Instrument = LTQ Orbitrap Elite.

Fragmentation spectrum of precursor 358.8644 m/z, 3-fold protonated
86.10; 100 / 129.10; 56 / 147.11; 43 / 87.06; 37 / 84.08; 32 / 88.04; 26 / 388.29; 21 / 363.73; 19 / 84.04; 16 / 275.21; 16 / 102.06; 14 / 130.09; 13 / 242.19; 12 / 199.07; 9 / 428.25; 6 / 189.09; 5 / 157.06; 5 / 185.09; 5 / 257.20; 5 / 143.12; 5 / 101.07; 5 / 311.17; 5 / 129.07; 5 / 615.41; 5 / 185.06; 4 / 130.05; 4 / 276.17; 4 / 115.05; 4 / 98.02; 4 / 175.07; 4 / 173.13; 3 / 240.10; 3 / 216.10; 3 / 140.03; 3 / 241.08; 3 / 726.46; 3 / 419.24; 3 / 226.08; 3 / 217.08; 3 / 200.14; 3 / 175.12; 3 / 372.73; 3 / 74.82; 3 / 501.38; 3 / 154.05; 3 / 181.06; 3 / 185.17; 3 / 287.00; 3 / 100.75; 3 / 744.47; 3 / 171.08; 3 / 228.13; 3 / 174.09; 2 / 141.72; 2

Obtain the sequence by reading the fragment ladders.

The precursor ion at m/z 358.8644 carries charge 3+, so its neutral mass is 1073.571 Da.

y-ion ladder, read starting at the C-terminus, from H2O plus a proton (19.018):
y1 147.11: +128.09 = K
y2 275.21: +128.10 = K
y3 388.29: +113.08 = L/I
y4 501.38: +113.09 = L/I
y5 615.41: +114.03 = N
y6 744.47: +129.06 = a mass that would fit E
Difference between MH+ and the last y ion: 330.11 = an open gap

Sequence with mass gaps: [330.11 Da][129.06 Da]NLLKK. Read L as L or I.

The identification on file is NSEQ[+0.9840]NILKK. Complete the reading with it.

330.11 = NSE (calculated 330.118)
129.06 = Q[+0.9840] (calculated 129.043)
Whole peptide: calculated 1073.572 Da, measured 1073.571.

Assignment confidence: 0.90
Could also be: NSEQN[+0.9840]ILKK, probability 0.05
Ion assignments, assuming the first: 84.04 = imm. E-H2O | 84.08 = imm. K-NH3 | 86.10 = imm. L/I | 87.06 = a1+ | 102.06 = imm. E | 129.10 = y1-H2O+ | 130.09 = y1-NH3+ | 147.11 = y1+ | 174.09 = a2+ | 185.06 = b2-NH3+ | 189.09 = int(SE-CO) | 199.07 = int(SE-H2O) | 200.14 = int(NI-CO) | 217.08 = int(SE) | 228.13 = int(NI) | 242.19 = int(LK) | 257.20 = y2-H2O+ | 275.21 = y2+ | 372.73 = y6++ | 388.29 = y3+ | 428.25 = y7-H2O++ | 501.38 = y4+ | 615.41 = y5+ | 744.47 = y6+